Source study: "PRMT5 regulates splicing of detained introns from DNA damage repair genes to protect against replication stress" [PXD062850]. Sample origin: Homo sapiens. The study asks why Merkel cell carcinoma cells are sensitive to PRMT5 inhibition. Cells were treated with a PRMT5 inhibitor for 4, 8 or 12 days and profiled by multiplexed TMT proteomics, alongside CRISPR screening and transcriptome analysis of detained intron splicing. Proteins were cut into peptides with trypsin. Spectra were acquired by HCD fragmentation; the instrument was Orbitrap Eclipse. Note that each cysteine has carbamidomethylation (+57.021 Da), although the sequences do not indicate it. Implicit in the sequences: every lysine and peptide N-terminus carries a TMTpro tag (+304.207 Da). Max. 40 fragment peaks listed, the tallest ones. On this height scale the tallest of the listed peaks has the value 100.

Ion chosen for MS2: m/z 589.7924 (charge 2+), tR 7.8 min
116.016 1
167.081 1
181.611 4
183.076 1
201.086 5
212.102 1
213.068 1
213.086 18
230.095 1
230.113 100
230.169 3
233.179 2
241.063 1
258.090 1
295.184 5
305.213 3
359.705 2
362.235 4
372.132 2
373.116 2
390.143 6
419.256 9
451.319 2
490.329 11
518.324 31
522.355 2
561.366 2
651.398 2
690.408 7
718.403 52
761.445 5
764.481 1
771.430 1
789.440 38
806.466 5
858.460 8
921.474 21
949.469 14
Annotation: 230.11 is y2 +PN | 390.14 is y3 +C | 362.24 is b1 +G | 419.26 is b2 +G | 518.32 is b3 +V | 718.40 is b5 +AE | 789.44 is b6 +A | 949.47 is b7 +C | 212.10 is y2-H2O | 213.09 is y2-NH3 | 372.13 is y3-H2O | 373.12 is y3-NH3 | 771.43 is b6-H2O | 490.33 is a3 | 690.41 is a5 | 761.45 is a6 | 921.47 is a7 | 183.08 is internal-AE-H2O | 201.09 is internal-AE | 230.10 is internal-CP-CO | 258.09 is internal-CP | 305.21 is tag ion
Potential peptides:
  GGVAEACPN, 0.99
Modifications: only the fixed ones | Elemental formula: C42[13C]7H80N12[15N]2O17S | Theoretical neutral mass: 1177.5722 Da | Backbone bonds with an ion: 6 of 8 | Measured neutral mass: 1177.570 Da | Termini: one end was not made by the enzyme | Residues the ladder does not order: A4-E5, P8-N9